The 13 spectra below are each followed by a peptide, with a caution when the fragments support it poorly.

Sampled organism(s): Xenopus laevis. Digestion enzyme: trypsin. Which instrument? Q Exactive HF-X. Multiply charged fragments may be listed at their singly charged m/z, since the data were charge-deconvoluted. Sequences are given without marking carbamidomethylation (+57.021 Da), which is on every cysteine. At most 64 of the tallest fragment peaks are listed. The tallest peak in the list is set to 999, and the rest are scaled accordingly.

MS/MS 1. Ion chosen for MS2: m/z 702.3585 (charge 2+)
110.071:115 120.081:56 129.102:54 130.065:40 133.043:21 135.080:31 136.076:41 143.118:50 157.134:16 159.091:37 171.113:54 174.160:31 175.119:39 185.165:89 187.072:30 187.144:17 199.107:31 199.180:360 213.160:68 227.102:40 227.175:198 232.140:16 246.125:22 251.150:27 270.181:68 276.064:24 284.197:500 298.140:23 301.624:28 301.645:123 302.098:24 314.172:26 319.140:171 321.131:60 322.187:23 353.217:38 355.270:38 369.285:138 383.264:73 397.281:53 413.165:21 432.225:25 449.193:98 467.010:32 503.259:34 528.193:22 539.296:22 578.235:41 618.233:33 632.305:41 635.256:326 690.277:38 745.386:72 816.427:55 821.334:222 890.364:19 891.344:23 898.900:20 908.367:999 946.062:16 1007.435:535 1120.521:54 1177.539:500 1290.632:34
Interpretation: LLGLVSWGEGCGR (firm)
Mods: only the fixed ones | Mass error: -0.2 ppm | Explained intensity: 76% | Cleavages seen: 11 of 12 | Observed mass: 1402.702 Da | Specificity: one end was not made by the enzyme | Residues the ladder does not order: G10-C11
Marked peaks: y8+ at 908.367, y9+ at 1007.435, y11+ at 1177.539, b3+ at 284.197, a2+ at 199.180, y6+ at 635.256, y7+ at 821.334, b2+ at 227.175, a4+ at 369.285, y4+ at 449.193, internal-LV-CO at 185.165, internal-LGLV at 383.264, internal-LV at 213.160, internal-GLV at 270.181, internal-LG at 171.113, y10+ at 1120.521, b4+ at 397.281, internal-LG-CO at 143.118, y5+ at 578.235, y1+ at 175.119, immonium W at 159.091, y12+ at 1290.632, y6-NH3+ at 618.233, internal-GE at 187.072, y8-NH3+ at 891.344, immonium C(cam) at 133.043, y8-H2O+ at 890.364, y2+ at 232.140

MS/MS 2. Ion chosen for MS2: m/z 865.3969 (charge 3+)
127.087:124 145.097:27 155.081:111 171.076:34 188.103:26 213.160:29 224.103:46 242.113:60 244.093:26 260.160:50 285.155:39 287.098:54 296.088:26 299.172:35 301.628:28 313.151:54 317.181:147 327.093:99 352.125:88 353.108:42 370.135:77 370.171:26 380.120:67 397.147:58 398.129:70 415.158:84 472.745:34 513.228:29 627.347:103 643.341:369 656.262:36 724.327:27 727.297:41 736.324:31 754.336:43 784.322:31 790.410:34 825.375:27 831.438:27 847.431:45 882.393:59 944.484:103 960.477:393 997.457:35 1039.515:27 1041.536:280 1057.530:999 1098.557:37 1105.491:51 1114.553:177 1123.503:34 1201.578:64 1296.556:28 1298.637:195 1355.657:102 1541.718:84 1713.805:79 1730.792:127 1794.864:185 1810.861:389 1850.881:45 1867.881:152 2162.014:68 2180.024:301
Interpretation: GNDGAP[Oxidation]GAAGPP[Oxidation]GSTGPSGPP[Oxidation]GFP[Oxidation]GGVGP[Oxidation]K (tentative); GNDGAP[Oxidation]GAAGPP[Oxidation]GSTGPSGP[Oxidation]PGFP[Oxidation]GGVGP[Oxidation]K (speculative)
Observed mass: 2593.169 Da
Marked peaks for the first candidate: y11+ at 1057.530, y10+ at 960.477, y20+ at 1810.861, y7+ at 643.341, y25+ at 2180.024, y14+ at 1298.637, y12+ at 1114.553, y21+ at 1867.881, y3+ at 317.181, internal-GP-CO at 127.087, internal-GP at 155.081, y15+ at 1355.657, b4-NH3+ at 327.093, b5+ at 415.158, y19+ at 1713.805, b5-NH3+ at 398.129, y25-H2O+ at 2162.014, y13+ at 1201.578, internal-GAP[Oxidation] at 242.113, b5-H2O+ at 397.147, b3+ at 287.098, internal-AP[Oxidation]GA at 313.151, y2+ at 260.160, y9+ at 847.431, b9+ at 727.297, b8+ at 656.262, y3-H2O+ at 299.172, y8+ at 790.410, internal-P[Oxidation]G at 171.076, b10+ at 784.322, internal-PP[Oxidation]GSTG at 513.228, b16+ at 1296.556, internal-P[Oxidation]GAAG at 370.171, internal-DGA at 244.093

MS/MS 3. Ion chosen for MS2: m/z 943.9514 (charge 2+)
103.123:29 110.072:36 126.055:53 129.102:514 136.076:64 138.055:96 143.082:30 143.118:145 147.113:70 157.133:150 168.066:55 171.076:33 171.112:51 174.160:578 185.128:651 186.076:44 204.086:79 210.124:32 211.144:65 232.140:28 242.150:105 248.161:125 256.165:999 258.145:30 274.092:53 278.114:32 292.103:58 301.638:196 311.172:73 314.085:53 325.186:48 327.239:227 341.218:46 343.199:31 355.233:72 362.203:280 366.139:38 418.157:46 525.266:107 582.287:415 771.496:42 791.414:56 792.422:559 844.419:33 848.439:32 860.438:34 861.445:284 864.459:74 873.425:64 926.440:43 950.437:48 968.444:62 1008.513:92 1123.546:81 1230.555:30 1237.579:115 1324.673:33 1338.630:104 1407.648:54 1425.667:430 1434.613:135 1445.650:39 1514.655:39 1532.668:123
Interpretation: IAAVSTNDFCP[Oxidation]LGYNTK (tentative)
Observed mass: 1885.888 Da
Marked peaks: b3+ at 256.165, b2+ at 185.128, y1-H2O+ at 129.102, y5+ at 582.287, y3+ at 362.203, a4+ at 327.239, a2+ at 157.133, y2+ at 248.161, y13+ at 1532.668, y4+ at 525.266, internal-AAV at 242.150, b4+ at 355.233, y1+ at 147.113, immonium Y at 136.076, y8+ at 968.444, y8-H2O+ at 950.437, internal-STND at 418.157, y13-H2O+ at 1514.655, internal-AVS at 258.145, y10+ at 1230.555

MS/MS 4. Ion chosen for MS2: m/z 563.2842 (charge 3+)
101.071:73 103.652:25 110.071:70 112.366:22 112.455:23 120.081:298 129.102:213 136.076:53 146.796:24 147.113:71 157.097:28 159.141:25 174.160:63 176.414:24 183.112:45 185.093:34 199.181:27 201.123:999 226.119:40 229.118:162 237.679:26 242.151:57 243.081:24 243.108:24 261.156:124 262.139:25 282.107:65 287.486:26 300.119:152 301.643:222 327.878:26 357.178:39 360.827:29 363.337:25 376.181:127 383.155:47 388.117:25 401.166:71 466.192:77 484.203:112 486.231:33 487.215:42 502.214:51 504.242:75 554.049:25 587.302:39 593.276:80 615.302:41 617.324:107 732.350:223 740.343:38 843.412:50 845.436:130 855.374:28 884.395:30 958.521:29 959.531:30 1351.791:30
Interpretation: DIPSDTTLLDLQN[Deamidated]NK (tentative); DIPSDTTLLDLQNN[Deamidated]K (tentative)
Observed mass: 1686.831 Da
Marked peaks for the first candidate: a2+ at 201.123, y6+ at 732.350, y1-H2O+ at 129.102, b2+ at 229.118, internal-PSD at 300.119, y7+ at 845.436, y3+ at 376.181, y2+ at 261.156, y5+ at 617.324, y4+ at 504.242, immonium Q at 101.071, y1+ at 147.113, internal-PSDT at 401.166, internal-PSD-H2O at 282.107, internal-LQ at 242.151, internal-PSDTT at 502.214, b8+ at 843.412, y4-NH3+ at 487.215, internal-PSDTTL at 615.302, internal-DLQ at 357.178, internal-PS at 185.093, y4-H2O+ at 486.231, y8+ 13C at 959.531, y8+ at 958.521, internal-PS-CO at 157.097

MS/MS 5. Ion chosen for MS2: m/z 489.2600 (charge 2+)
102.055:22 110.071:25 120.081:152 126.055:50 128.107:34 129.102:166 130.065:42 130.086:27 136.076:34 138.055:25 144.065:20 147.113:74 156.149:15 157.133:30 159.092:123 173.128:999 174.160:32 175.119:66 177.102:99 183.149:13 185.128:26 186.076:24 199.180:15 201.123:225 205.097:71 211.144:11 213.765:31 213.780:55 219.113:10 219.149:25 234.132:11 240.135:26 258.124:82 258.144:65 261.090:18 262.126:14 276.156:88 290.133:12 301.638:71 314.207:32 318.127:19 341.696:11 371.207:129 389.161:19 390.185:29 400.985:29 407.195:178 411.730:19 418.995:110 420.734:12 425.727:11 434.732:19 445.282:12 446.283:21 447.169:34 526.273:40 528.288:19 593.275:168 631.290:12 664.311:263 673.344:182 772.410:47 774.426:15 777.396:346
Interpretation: SIIAWMEK (firm)
Mods: none | Mass error: +0.3 ppm | Explained intensity: 67% | Cleavages seen: 6 of 7 | Observed mass: 976.505 Da | Residues the ladder does not order: S1-I2
Marked peaks: a2+ at 173.128, y6+ at 777.396, y5+ at 664.311, b2+ at 201.123, y3+ at 407.195, y4+ at 593.275, y1-H2O+ at 129.102, internal-IAW at 371.207, immonium W at 159.092, y2+ at 276.156, internal-AW at 258.124, y1+ at 147.113, y2-H2O+ at 258.144, internal-WME at 447.169, b3+ at 314.207, internal-IA-CO at 157.133, y1-NH3+ at 130.086, internal-IA at 185.128, immonium E at 102.055, internal-WM at 318.127, internal-AWM at 389.161, internal-ME at 261.090, internal-WM-CO at 290.133

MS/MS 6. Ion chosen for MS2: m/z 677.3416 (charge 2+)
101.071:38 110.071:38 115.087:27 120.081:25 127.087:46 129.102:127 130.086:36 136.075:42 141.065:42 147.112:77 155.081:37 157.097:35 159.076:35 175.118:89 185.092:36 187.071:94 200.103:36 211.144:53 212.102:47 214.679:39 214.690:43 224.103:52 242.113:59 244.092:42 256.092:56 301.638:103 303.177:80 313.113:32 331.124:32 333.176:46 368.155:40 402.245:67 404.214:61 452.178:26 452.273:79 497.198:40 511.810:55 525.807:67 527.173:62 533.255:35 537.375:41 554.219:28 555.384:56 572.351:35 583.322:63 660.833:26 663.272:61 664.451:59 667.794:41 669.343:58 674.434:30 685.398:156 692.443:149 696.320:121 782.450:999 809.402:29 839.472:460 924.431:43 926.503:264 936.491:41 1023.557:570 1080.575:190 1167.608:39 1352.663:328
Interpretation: GESGPSGPP[Oxidation]GIVGAR (fair)
Observed mass: 1352.669 Da
Marked peaks: y8+ at 782.450, y11+ at 1023.557, y9+ at 839.472, y10+ at 926.503, y12+ at 1080.575, y7+ at 685.398, internal-VG-CO at 129.102, b2+ at 187.071, y1+ at 175.118, y3+ at 303.177, y4+ at 402.245, internal-SGP at 242.113, b3-H2O+ at 256.092, internal-SGP-H2O at 224.103, internal-GP-CO at 127.087, b6-H2O+ at 497.198, y13+ at 1167.608, internal-GP at 155.081, internal-PS at 185.092, internal-VG at 157.097, y6+ at 572.351, a2+ at 159.076, b4-H2O+ at 313.113, b4+ at 331.124, b7-H2O+ at 554.219

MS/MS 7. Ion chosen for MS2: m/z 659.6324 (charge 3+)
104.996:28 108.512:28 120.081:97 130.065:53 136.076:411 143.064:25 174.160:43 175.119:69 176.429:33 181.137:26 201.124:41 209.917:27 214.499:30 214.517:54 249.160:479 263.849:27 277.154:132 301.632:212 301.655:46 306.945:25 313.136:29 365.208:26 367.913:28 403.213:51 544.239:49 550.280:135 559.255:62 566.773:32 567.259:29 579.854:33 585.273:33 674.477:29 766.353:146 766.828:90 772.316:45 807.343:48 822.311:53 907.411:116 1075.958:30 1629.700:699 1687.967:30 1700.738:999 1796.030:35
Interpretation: YIAPCLDNELSEFPMR + a sodium ion in place of a proton (+21.982 Da) (site open) (good)
Observed mass: 1975.875 Da
Marked peaks: y14+ at 1700.738, y13+ at 1629.700, a2+ at 249.160, immonium Y at 136.076, y6+ at 766.353, y4+ at 550.280, b2+ at 277.154, y15++ at 907.411, immonium F at 120.081, y12++ at 766.828, y1+ at 175.119, y3+ at 403.213, internal-LS at 201.124

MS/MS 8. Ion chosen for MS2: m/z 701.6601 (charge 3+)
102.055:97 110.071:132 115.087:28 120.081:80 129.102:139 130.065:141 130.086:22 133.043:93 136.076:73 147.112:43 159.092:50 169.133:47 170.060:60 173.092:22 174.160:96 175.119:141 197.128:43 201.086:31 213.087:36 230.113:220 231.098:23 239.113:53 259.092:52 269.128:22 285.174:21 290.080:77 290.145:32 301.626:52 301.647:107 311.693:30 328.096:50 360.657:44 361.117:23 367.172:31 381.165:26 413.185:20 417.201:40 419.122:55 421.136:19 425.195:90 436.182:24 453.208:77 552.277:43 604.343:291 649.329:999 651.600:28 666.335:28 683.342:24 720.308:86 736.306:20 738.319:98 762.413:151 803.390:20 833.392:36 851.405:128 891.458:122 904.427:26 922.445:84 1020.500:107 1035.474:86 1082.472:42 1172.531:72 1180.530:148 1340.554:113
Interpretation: HTWPESLACEELPVYDR picked at isotope +1 (firm)
Mods: only the fixed ones | Explained intensity: 65% | Cleavages seen: 13 of 16 | Observed mass: 2101.958 Da (M+1 peak) | Residues the ladder does not order: H1-T2, P4-S6
Marked peaks: y5+ at 649.329, y6+ at 762.413, y9+ at 1180.530, y1+ at 175.119, immonium H at 110.071, b7+ at 851.405, y7+ at 891.458, b11+ at 1340.554, y8+ at 1020.500, b6+ at 738.319, immonium E at 102.055, immonium C(cam) at 133.043, b3+ at 425.195, b6-H2O+ at 720.308, b8+ at 922.445, y3+ at 453.208, internal-CE at 290.080, immonium Y at 136.076, internal-CEE at 419.122, b2+ at 239.113, internal-EE at 259.092, immonium W at 159.092, internal-PV-CO at 169.133, b6-H2O++ at 360.657, y4+ at 552.277, internal-PV at 197.128, b9+ at 1082.472, b7-H2O++ at 417.201, b7-H2O+ at 833.392, y2+ at 290.145, b8-H2O+ at 904.427, y3-NH3+ at 436.182, internal-EE-CO at 231.098, internal-ACE at 361.117, internal-WPE at 413.185

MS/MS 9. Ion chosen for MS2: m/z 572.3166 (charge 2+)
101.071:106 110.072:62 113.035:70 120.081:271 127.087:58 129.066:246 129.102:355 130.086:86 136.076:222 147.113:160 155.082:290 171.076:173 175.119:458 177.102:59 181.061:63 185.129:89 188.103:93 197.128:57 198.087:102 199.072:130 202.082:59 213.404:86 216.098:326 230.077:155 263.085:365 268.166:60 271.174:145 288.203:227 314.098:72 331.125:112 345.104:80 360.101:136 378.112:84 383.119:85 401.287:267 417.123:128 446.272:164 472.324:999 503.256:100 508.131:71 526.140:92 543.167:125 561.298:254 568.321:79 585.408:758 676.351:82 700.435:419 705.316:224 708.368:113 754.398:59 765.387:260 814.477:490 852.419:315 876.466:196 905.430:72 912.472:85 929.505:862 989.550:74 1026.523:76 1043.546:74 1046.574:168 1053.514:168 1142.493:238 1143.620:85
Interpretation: PGLSLSEEALK (good)
Mods: none | Mass error: +0.3 ppm | Explained intensity: 13% | Cleavages seen: 5 of 10 | Observed mass: 1142.619 Da | Residues the ladder does not order: S4-L5, S6-L10
Marked peaks: y1-H2O+ at 129.102, b2+ at 155.082, y8+ at 876.466, y10+ at 1046.574, y1+ at 147.113, y1-NH3+ at 130.086, precursor+ at 1143.620, y6+ at 676.351, y9+ at 989.550, b3+ at 268.166, a2+ at 127.087

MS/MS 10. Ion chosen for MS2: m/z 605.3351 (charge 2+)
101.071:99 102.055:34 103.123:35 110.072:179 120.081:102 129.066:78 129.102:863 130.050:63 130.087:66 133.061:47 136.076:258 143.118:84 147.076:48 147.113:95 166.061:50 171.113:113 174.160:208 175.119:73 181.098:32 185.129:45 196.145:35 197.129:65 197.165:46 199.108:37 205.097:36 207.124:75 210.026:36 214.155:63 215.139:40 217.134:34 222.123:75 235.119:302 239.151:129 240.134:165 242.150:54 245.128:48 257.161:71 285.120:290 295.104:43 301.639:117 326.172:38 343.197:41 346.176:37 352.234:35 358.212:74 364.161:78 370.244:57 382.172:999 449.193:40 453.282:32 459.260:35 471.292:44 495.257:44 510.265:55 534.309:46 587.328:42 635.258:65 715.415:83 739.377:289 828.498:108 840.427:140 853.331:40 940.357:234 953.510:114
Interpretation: KQITPFLPHE (firm)
Mods: none | Mass error: +0.2 ppm | Explained intensity: 59% | Cleavages seen: 6 of 9 | Observed mass: 1208.656 Da | Specificity: one end was not made by the enzyme | Residues the ladder does not order: K1-Q2, P5-F6, H9-E10
Marked peaks: y3+ at 382.172, internal-PH at 235.119, y2+ at 285.120, y6+ at 739.377, immonium H at 110.072, b2-NH3+ at 240.134, y7+ at 840.427, b2-H2O+ at 239.151, y8+ at 953.510, internal-TP-CO at 171.113, b7+ at 828.498, immonium F at 120.081, immonium Q at 101.071, b6+ at 715.415, y3-H2O+ at 364.161, internal-PH-CO at 207.124, b6++ at 358.212, b2+ at 257.161, internal-IT-H2O at 197.129, y1-H2O+ at 130.050, internal-QI-CO at 214.155, b3+ at 370.244, internal-QI at 242.150, internal-PF at 245.128, b4+ at 471.292, y4+ at 495.257, internal-QIT at 343.197, internal-IT at 215.139, internal-TPF at 346.176, internal-TP at 199.108, b3-H2O+ at 352.234, internal-ITPF at 459.260, internal-PF-CO at 217.134, immonium E at 102.055, internal-TP-H2O at 181.098, b4-H2O+ at 453.282

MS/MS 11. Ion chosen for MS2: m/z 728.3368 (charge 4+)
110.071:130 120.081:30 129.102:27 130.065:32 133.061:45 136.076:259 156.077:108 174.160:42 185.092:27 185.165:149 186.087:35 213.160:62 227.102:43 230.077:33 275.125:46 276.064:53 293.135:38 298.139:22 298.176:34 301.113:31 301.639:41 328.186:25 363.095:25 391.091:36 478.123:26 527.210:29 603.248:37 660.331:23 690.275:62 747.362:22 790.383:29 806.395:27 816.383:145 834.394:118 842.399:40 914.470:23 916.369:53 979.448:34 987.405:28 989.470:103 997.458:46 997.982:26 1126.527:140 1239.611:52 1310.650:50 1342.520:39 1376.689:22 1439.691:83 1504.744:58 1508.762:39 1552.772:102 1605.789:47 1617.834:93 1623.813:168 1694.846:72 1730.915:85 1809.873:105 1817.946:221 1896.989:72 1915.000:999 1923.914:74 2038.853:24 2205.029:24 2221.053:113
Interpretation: IVDCDSPEANDAALEALHFINANHHH (firm)
Mods: only the fixed ones | Mass error: +1.0 ppm | Explained intensity: 43% | Cleavages seen: 18 of 25 | Observed mass: 2909.318 Da | Specificity: one end was not made by the enzyme | Residues the ladder does not order: I1-V2, C4-D5, P7-E8, I20-H24
Marked peaks: y14+ at 1623.813, a2+ at 185.165, y9+ at 1126.527, immonium H at 110.071, y20+ at 2221.053, y1+ at 156.077, y16+ at 1809.873, y8+ at 989.470, y13+ at 1552.772, y12+ at 1439.691, y17+ at 1923.914, y15+ at 1694.846, b6+ at 690.275, b2+ at 213.160, b8+ at 916.369, y10+ at 1239.611, y11+ at 1310.650, y14-H2O+ at 1605.789, y2-H2O+ at 275.125, y7+ at 842.399, y2+ at 293.135, b5+ at 603.248, internal-DCD at 391.091, internal-AND at 301.113, immonium F at 120.081, y4-NH3+ at 527.210, b9+ at 987.405, y18++ at 997.982, internal-DCDS at 478.123, b3+ at 328.186, internal-CDS at 363.095, internal-PEA at 298.139

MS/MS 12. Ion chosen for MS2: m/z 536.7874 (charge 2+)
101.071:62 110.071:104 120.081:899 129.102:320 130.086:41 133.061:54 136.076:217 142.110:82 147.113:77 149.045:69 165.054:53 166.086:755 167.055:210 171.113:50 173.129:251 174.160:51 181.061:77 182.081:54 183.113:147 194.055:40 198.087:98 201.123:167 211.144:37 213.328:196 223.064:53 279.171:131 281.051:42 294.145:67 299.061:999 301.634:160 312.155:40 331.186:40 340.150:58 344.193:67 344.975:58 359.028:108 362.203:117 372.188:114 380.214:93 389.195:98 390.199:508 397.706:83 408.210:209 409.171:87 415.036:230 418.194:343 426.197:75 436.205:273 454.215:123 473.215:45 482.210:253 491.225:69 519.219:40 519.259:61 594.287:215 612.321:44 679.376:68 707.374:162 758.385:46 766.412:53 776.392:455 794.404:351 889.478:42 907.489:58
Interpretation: KASYSGISLF (fair)
Observed mass: 1071.560 Da
Marked peaks: immonium F at 120.081, y1+ at 166.086, b8-H2O+ at 776.392, b8+ at 794.404, immonium Y at 136.076, b6+ at 594.287, b7+ at 707.374, b2-NH3+ at 183.113, y2+ at 279.171, b8-NH3++ at 389.195, internal-ASYS at 409.171, b8++ at 397.706, a7+ at 679.376, b5-H2O+ at 519.259, b9+ at 907.489, a8+ at 766.412, b9-H2O+ at 889.478

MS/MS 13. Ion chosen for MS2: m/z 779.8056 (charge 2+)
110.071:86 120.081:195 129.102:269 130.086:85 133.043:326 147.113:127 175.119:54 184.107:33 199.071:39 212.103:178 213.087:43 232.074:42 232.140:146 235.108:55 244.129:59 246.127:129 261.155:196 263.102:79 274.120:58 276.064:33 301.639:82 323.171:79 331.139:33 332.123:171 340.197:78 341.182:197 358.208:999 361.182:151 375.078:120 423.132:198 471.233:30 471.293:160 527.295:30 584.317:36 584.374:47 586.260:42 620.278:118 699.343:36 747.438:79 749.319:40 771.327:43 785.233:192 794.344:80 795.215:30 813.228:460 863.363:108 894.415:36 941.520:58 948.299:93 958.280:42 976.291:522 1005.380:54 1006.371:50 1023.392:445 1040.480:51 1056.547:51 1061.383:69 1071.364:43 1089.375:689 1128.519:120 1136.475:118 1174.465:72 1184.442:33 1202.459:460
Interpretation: FDCICNEGW[Oxidation]EGR (fair)
Observed mass: 1557.597 Da
Marked peaks: y8+ at 1023.392, immonium C(cam) at 133.043, b3+ at 423.132, immonium F at 120.081, y3+ at 361.182, y2+ at 232.140, y5+ at 620.278, y9+ at 1136.475, y7+ at 863.363, b2+ at 263.102, a2+ at 235.108, y8-H2O+ at 1005.380, y1+ at 175.119, y8-NH3+ at 1006.371, y6+ at 749.319